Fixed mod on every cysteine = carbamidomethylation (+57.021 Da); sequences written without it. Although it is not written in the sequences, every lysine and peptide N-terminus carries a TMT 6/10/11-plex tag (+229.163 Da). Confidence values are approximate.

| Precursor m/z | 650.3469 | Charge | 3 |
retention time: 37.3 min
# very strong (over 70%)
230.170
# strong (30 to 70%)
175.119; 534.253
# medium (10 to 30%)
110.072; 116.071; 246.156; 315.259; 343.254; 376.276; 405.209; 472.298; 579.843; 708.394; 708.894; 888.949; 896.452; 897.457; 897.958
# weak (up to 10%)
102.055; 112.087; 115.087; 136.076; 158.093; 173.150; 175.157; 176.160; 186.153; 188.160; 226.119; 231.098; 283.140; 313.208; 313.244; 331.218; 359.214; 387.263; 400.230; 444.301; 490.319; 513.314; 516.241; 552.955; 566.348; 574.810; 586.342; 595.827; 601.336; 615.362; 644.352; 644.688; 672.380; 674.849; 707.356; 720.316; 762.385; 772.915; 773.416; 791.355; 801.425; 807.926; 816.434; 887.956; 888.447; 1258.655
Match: LEEAEKAADESE[+14.0157]R
ID confidence: highly likely
Modifications: methylation on E12 | Mass error: +1.7 ppm | Share of listed intensity explained: 58% | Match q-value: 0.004 | Measured neutral mass: 1948.019 Da
Fragment assignments:
mz,ion
102.055,Imm-E
112.087,Imm-R-NH3
158.093,y1-NH3
175.119,y1
230.170,cleaved tag
315.259,a1
343.254,b1
405.209,y3
444.301,a2
472.298,b2
516.241,y4-H2O
534.253,y4
574.810,y8++
579.843,b6++
601.336,b3
615.362,b7++
672.380,b4
674.849,y10++
708.394,b9++
708.894,b9++ M+1
720.316,y6
772.915,b10++
773.416,b10++ M+1
791.355,y7
801.425,b5
816.434,b11++
887.956,b12++

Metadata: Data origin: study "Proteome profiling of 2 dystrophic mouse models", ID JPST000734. Taxonomy: Mus musculus. Sample conditions: strain: C57BL/6 background; material: tibialis anterior muscle; health: mixed: healthy and Duchenne muscular dystrophy models; time: 16 weeks of age; multiplexed genotypes: wild type, mdx, mdx52 (3 mice each); fraction: IEF fraction 29. Proteolytic enzyme: trypsin. How were the spectra acquired? On Q Exactive, using HCD.